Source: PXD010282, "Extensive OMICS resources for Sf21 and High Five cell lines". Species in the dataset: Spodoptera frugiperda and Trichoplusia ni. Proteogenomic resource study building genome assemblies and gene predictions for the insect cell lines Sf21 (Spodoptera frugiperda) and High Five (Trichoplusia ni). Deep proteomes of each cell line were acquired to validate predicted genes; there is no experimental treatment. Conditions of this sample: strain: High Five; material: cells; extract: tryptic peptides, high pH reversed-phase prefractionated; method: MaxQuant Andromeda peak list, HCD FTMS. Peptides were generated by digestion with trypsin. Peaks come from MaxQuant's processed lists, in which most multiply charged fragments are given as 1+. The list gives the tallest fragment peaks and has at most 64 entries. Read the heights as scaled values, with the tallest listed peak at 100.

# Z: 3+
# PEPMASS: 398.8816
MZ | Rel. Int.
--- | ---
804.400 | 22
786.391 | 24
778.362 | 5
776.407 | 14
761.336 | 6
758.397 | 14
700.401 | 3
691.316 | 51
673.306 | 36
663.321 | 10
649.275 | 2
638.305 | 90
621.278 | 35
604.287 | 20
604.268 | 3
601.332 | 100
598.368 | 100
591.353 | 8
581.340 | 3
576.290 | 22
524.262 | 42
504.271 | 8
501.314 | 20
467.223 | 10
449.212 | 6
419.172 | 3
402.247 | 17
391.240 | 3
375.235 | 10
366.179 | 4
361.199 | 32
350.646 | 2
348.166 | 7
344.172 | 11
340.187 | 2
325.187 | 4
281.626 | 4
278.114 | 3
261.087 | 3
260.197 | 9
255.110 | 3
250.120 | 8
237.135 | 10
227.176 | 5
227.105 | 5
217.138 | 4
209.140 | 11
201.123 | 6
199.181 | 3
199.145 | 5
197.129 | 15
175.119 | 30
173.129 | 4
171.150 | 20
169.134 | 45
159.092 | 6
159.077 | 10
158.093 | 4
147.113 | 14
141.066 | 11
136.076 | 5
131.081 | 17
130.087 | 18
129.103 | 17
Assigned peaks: 147.113 (y(1)) | 260.197 (y(2)) | 391.240 (y(3)) | 591.353 (y(5)) | 237.135 (b(2)) | 366.179 (b(3)) | 467.223 (b(4)) | 604.287 (b(5)) | 691.316 (b(6)) | 804.400 (b(7)) | 129.103 (y(1)-H2O) | 130.087 (y(1)-NH3) | 348.166 (b(3)-H2O) | 449.212 (b(4)-H2O) | 673.306 (b(6)-H2O) | 786.391 (b(7)-H2O) | 209.140 (a(2)) | 576.290 (a(5)) | 663.321 (a(6)) | 776.407 (a(7))
Call: HVETHSLMLK - 99%
Modifications: none; Molecular formula: C52H87N15O15S; Explained intensity: 30%; Cleavages seen: 8 of 9; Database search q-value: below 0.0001; Observed mass: 1193.623 Da